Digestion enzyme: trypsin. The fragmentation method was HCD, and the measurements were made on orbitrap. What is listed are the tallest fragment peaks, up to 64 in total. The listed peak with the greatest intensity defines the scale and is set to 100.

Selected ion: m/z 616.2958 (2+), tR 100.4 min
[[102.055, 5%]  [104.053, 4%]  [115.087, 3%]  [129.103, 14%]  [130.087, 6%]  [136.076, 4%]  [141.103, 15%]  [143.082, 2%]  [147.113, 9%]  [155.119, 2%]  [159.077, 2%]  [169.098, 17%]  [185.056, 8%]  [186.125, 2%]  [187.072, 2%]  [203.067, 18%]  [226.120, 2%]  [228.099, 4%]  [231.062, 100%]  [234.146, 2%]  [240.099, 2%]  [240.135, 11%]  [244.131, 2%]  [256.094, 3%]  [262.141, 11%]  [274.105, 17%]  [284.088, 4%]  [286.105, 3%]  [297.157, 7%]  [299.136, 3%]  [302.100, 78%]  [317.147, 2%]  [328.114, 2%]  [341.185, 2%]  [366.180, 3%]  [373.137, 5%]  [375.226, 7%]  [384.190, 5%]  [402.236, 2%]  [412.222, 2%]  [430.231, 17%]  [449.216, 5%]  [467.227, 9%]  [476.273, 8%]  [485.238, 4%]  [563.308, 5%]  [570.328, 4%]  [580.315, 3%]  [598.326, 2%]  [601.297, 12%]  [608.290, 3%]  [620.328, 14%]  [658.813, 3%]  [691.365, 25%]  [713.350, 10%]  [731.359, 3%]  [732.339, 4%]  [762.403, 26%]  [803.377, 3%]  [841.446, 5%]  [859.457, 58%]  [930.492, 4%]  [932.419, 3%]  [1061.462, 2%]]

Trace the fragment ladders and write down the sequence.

The 2+ precursor ion, m/z 616.2958, has neutral mass 1230.577 Da.

For the y series, read from the C-terminus and start from water plus a proton (19.018):
y1 147.113: +128.095 = K
y2 262.141: +115.028 = D
y3 375.226: +113.085 = L/I
y4 476.273: +101.047 = T
y5 563.308: +87.035 = S
y6 620.328: +57.020 = G
y7 691.365: +71.037 = A
y8 762.403: +71.038 = A
y9 859.457: +97.054 = P
y10 930.492: +71.035 = A
From the end of the y ladder to the whole peptide (MH+): 301.09 = possibly D + W

In the b series, reading runs from the N-terminus and begins at a proton (1.007):
b2 231.062: +230.055 = perhaps D + D
b3 302.100: +71.038 = A
b4 373.137: +71.037 = A

Reading, N- to C-terminus: [gap 230.055]AAPAAGSTLDK (unresolved stretches are given as masses). Each L may be isoleucine.

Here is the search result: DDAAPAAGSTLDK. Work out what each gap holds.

DD accounts for the 230.055 gap (calc. 230.054).
Peptide mass: 1230.573 Da (calculated).

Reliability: secure
Ions assigned: 231.062 b2 | 302.100 b3 | 859.457 y9 | 762.403 y8 | 691.365 y7 | 203.067 a2 | 274.105 a3 | 169.098 internal AP | 430.231 y9++ | 141.103 internal AP-CO | 620.328 y6 | 129.103 y1-H2O | 262.141 y2 | 240.135 internal AAP | 147.113 y1 | 476.273 y4 | 375.226 y3 | 297.157 internal PAAG | 130.087 y1-NH3 | 373.137 b4 | 841.446 y9-H2O | 384.190 internal PAAGS | 563.308 y5 | 485.238 internal PAAGST | 930.492 y10 | 284.088 b3-H2O | 115.087 internal AA-CO | 159.077 internal DA-CO | 187.072 internal DA | 143.082 internal AA | 317.147 internal AGST | 244.131 y2-H2O